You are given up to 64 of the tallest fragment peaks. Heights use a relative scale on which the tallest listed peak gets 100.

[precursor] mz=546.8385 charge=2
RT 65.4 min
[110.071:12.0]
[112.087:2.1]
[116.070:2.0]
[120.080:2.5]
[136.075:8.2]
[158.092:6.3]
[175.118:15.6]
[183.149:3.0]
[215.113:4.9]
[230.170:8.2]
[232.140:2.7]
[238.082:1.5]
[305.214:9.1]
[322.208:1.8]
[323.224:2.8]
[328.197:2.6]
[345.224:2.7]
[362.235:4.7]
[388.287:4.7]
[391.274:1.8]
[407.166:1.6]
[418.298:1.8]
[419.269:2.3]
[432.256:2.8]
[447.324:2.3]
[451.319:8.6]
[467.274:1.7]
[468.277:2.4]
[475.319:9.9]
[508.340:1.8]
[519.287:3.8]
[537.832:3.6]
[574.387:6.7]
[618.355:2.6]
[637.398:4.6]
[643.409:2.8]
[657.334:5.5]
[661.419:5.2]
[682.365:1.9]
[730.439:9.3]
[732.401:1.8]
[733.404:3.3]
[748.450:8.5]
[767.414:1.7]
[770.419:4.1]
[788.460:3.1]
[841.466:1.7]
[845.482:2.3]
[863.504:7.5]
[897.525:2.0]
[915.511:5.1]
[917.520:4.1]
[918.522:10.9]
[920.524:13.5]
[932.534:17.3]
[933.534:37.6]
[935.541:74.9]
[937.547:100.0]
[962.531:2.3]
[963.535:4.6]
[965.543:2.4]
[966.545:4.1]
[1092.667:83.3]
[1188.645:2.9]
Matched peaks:
1092.67 prec
175.12 y1
475.32 b2
730.44 b5-H2O
305.21 intact tag
748.45 b5
574.39 b3
158.09 y1-NH3
661.42 b4
215.11 y2-NH3
362.24 b1
519.29 y5
537.83 prec-H2O++
432.26 y4
643.41 b4-H2O
345.22 y3
232.14 y2
328.20 y3-NH3
618.36 y6
447.32 a2
112.09 imm R-NH3
Interpretation: [TMTpro]-GLVSSLGR, almost certain
Formula: C41[13C]7H86N12[15N]2O14
Precursor error: +0.1 ppm
Share of listed intensity explained: 33%
Cleavages seen: 7 of 7
Source protein: Cullin-7 (Cul7, Q8VE73)
Protein's organism: Mus musculus
Precursor neutral mass: 1091.662 Da

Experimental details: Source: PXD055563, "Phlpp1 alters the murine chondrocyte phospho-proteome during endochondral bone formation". Species: Mus musculus. Experimental condition: material: chondrocytes; extract: total protein (unenriched); fraction: 11. The protease used was trypsin. Mass spectrometer: Orbitrap Fusion Lumos.